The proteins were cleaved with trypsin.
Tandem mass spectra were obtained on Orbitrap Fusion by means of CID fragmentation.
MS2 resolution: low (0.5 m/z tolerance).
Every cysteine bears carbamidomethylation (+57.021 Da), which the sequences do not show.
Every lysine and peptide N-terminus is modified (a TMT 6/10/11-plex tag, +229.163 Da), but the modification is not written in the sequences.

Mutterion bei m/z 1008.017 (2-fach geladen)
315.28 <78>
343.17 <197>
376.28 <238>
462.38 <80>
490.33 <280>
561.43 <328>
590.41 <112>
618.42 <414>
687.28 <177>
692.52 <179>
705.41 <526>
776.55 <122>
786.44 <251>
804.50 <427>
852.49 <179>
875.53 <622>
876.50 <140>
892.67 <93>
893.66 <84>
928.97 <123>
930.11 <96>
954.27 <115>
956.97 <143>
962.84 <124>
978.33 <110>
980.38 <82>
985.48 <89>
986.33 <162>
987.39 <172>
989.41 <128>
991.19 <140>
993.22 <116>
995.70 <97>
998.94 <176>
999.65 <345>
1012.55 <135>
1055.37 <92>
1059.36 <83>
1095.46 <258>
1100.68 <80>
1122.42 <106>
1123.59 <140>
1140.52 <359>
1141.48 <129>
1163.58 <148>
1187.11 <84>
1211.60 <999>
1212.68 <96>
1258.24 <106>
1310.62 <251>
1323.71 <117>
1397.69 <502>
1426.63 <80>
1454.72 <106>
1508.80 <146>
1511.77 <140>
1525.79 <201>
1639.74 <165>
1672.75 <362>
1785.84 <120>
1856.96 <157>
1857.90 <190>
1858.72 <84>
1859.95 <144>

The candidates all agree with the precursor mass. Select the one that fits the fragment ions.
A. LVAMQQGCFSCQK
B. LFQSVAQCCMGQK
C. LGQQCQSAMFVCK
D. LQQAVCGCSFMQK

Answer: B, LFQSVAQCCMGQK. Match counts for b and y ions: 5 for A, 22 for B, 4 for C and 6 for D.

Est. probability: 99%
Explained peaks: {"y1": 376.28, "y3": 561.43, "y4": 692.52, "y5": 852.49, "y6": 1012.55, "y7": 1140.52, "y8": 1211.60, "y9": 1310.62, "y10": 1397.69, "y11": 1525.79, "y12": 1672.75, "b1": 343.17, "b2": 490.33, "b3": 618.42, "b4": 705.41, "b5": 804.50, "b6": 875.53, "b8": 1163.58, "b9": 1323.71, "b10": 1454.72, "b11": 1511.77, "b12": 1639.74, "y7-17": 1123.59, "b5-18": 786.44, "b7-18": 985.48, "a1": 315.28, "a2": 462.38, "a3": 590.41, "a5": 776.55, "a10": 1426.63, "parent-18^2": 998.94, "b6 isotope": 876.50, "y7 isotope": 1141.48, "y8 isotope": 1212.68}